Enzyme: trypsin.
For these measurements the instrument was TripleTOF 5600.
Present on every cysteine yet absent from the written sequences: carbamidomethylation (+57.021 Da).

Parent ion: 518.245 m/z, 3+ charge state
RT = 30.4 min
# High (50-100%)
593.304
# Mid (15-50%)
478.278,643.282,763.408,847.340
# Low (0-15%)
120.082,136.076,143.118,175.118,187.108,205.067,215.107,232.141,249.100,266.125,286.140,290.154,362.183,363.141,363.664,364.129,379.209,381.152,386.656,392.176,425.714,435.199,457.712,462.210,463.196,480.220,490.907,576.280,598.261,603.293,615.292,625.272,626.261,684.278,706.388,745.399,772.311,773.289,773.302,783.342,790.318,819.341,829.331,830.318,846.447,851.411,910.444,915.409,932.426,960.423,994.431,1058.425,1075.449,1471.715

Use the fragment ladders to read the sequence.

Precursor at m/z 518.245 and 3+, hence neutral mass 1551.713 Da.

y series, C-terminal end first, starting from the mass of water plus a proton (19.018):
y1 175.118: +156.100 = R
y2 232.141: +57.023 = G
y3 379.209: +147.068 = F
y4 478.278: +99.069 = V
y5 593.304: +115.026 = D
y6 706.388: +113.084 = L/I
y7 763.408: +57.020 = G
y8 910.444: +147.036 = M(+15.99)
Interval from the last y ion to the full peptide (MH+): 642.28 = a gap that this step does not resolve

b fragments, read from the N-terminus, starting with one proton (1.007):
b2 266.125: +265.118 = a gap (could be H + Q, in either order)
b3 381.152: +115.027 = D
b4 480.220: +99.068 = V
b5 643.282: +163.062 = Y
b6 790.318: +147.036 = M(+15.99)
b7 847.340: +57.022 = G
b8 960.423: +113.083 = L/I
b9 1075.449: +115.026 = D

Combined: {265.118}DVYM(ox)GLDVFGR. These steps give only the mass of each gap. Each L may be isoleucine.

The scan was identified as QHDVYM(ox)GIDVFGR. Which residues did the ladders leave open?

265.118 Da is QH, whose residues add up to 265.117.
Whole peptide: calculated 1551.714 Da, measured 1551.713.

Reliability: 99%
Peaks accounted for: 593.304 is y5, 763.408 is y7, 847.340 is b7, 643.282 is b5, 478.278 is y4, 379.209 is y3, 790.318 is b6, 830.318 is b7-NH3, 626.261 is b5-NH3, 136.076 is imm. Y, 463.196 is b4-NH3, 480.220 is b4, 706.388 is y6, 625.272 is b5-H2O, 462.210 is b4-H2O, 773.289 is b6-NH3, 829.331 is b7-H2O, 362.183 is y3-NH3, 381.152 is b3, 232.141 is y2, 175.118 is y1, 120.082 is imm. F, 615.292 is a5, 1075.449 is b9, 783.342 is b7-CH4SO, 363.141 is b3-H2O, 249.100 is b2-NH3, 910.444 is y8, 266.125 is b2, 772.311 is b6-H2O, 932.426 is a8, 286.140 is internal GID, 576.280 is y5-NH3, 1058.425 is b9-NH3, 386.656 is b6-H2O²⁺, 745.399 is y7-H2O, 960.423 is b8, 846.447 is y8-CH4SO, 819.341 is a7